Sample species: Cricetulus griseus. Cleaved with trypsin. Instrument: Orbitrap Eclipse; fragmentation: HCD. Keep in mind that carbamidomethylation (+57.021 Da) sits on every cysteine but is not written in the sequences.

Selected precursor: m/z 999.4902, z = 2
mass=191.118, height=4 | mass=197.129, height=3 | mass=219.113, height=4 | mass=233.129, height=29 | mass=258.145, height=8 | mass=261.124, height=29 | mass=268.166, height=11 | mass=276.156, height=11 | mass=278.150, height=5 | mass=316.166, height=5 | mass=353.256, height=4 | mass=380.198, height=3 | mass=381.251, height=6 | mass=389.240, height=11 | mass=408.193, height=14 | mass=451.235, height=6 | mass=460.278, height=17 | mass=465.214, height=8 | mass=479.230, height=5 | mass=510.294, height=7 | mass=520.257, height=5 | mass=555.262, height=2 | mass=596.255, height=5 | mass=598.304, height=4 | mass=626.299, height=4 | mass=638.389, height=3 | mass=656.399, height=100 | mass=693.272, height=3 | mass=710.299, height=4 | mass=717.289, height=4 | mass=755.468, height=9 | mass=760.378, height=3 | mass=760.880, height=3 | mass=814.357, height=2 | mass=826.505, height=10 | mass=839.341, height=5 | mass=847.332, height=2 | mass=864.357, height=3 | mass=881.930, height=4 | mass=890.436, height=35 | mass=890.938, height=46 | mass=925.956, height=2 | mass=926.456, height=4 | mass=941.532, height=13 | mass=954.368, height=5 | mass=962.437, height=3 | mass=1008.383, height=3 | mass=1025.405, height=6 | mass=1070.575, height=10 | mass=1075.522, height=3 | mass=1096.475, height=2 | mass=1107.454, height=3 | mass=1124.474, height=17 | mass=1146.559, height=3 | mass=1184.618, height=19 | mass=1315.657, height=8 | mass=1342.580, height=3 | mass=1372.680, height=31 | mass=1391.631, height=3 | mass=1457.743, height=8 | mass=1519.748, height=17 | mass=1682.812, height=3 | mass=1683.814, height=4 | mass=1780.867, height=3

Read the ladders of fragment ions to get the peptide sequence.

The neutral mass is 1996.966 Da for the 2+ precursor at m/z 999.4902.

y series, C-terminal residue first, counted from water plus a proton (19.018):
y2 276.156: +257.138 = a gap consistent with E + K, or R + T
y3 389.240: +113.084 = L/I
y4 460.278: +71.038 = A
y6 656.399: +196.121 = a gap consistent with P + V
y7 755.468: +99.069 = V
y8 826.505: +71.037 = A
y9 941.532: +115.027 = D
y10 1070.575: +129.043 = E
y11 1184.618: +114.043 = N
y12 1315.657: +131.039 = M
y13 1372.680: +57.023 = G
y14 1519.748: +147.068 = F
y15 1682.812: +163.064 = Y
Last y ion to MH+: 315.16 = a gap of unknown composition

Reading the b ions from the N-terminus, with a proton (1.007) as the start:
b2 219.113: +218.106 = a gap consistent with A + F
b3 316.166: +97.053 = P
b4 479.230: +163.064 = Y
b5 626.299: +147.069 = F
b7 814.357: +188.058 = a gap consistent with G + M
b(n) 1342.580: +528.223 = a gap of unknown composition

These singly charged ions give only part of the sequence: [gap 218.106]PYFGMNEDAV[gap 196.121]AL[gap 257.138]. L is written for L/I.

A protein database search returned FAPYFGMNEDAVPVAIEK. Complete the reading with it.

FA weighs 218.106, for the gap of 218.106.
PV weighs 196.121, for the gap of 196.121.
EK weighs 257.138, for the gap of 257.138.
Whole peptide: calculated 1996.960 Da, measured 1996.966.

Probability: 99%
Assigned peaks: 191.118 a2 | 197.129 internal-VP | 219.113 b2 | 233.129 internal-PY-28 | 258.145 y2-18 | 261.124 internal-PY | 268.166 internal-AVP | 276.156 y2 | 316.166 b3 | 381.251 internal-PVAI | 389.240 y3 | 408.193 internal-PYF | 451.235 a4 | 460.278 y4 | 465.214 internal-PYFG | 479.230 b4 | 510.294 internal-PVAIE | 596.255 internal-PYFGM | 598.304 a5 | 626.299 b5 | 638.389 y6-18 | 656.399 y6 | 710.299 internal-PYFGMN | 755.468 y7 | 760.378 y14^2 | 760.880 y14^2+i | 814.357 b7 | 826.505 y8 | 881.930 y16-17^2 | 890.436 y16^2 | 890.938 y16^2+i | 925.956 y17^2 | 926.456 y17^2+i | 941.532 y9 | 1070.575 y10 | 1184.618 y11 | 1315.657 y12 | 1342.580 b12 | 1372.680 y13 | 1519.748 y14 | 1682.812 y15 | 1683.814 y15+i
Probable second peptide in the scan: ADHQPLTEASYVNLPTIALCNTDSPLR/3 at m/z 999.50, with 962.437 y8 | 1075.522 y9 | 1146.559 y10 | 1457.743 y13